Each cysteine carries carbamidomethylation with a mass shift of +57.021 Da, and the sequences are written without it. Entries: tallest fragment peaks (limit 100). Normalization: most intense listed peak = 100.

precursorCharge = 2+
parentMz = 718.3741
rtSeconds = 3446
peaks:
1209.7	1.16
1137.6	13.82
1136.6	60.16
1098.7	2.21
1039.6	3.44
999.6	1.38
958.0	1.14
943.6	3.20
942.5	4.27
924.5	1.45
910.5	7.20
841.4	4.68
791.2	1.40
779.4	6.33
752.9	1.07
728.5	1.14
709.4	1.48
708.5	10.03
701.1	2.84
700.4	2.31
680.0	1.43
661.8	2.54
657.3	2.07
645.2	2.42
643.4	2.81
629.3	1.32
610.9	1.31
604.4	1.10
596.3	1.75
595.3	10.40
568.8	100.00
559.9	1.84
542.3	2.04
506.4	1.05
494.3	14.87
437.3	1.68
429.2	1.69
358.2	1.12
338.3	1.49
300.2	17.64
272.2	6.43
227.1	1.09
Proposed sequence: LWPEMAITGVYR [99%]
Modified residues: none; Calculated monoisotopic mass: 1434.7330 Da; Error: +0.5 ppm; Intensity explained: 90%; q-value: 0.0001; From protein: Large ribosomal subunit protein mL43 (Tb04.3I12.430, Q583E5); Position in protein: 51-62; Organism: Trypanosoma brucei; Stretches of unproven order: Y11-R12
Explained peaks:
272.2,a2
300.2,b2
437.3,y3
494.3,y4
568.8,y10^2
595.3,y5
596.3,y5+i
657.3,b5
661.8,y11^2
700.4,a6
708.5,y6
709.4,y6+i
779.4,y7
841.4,b7
910.5,y8
924.5,b8-H2O
942.5,b8
943.6,b8+i
1039.6,y9
1098.7,b10
1136.6,y10
1137.6,y10+i

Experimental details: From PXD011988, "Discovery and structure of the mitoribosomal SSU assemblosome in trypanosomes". The specimen is from Trypanosoma brucei brucei TREU927. Sample details: strain: TREU927; material: affinity-purified mitoribosomal small subunit assembly intermediate. Enzyme used for proteolysis: trypsin. Run on LTQ Orbitrap Elite. Fragments were measured at unit resolution, so match them within 0.5 m/z.